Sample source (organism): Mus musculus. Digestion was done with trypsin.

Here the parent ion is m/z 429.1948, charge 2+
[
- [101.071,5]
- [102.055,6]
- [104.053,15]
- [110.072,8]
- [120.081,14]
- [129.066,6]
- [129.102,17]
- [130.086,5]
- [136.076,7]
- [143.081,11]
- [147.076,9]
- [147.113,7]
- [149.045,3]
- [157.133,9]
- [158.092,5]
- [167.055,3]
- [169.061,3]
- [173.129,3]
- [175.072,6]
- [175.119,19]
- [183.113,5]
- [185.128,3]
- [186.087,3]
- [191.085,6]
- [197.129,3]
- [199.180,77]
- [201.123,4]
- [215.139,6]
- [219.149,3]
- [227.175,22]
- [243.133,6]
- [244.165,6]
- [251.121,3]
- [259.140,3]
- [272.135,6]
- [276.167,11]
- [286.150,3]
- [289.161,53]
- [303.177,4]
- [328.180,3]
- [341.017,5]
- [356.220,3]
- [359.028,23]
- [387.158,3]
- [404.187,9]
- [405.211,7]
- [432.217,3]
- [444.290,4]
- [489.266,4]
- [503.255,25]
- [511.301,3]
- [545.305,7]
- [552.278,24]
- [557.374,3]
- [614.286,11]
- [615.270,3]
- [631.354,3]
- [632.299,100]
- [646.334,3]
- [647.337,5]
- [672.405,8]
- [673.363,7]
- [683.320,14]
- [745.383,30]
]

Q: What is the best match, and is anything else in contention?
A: SSMFQ[Deamidated]TR - high

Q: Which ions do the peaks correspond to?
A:
104.053: Imm-M
120.081: Imm-F
147.076: a(2)
158.092: y(1)-NH3
175.072: b(2)
175.119: y(1)
259.140: y(2)-NH3
276.167: y(2)
405.211: y(3)
552.278: y(4)
683.320: y(5)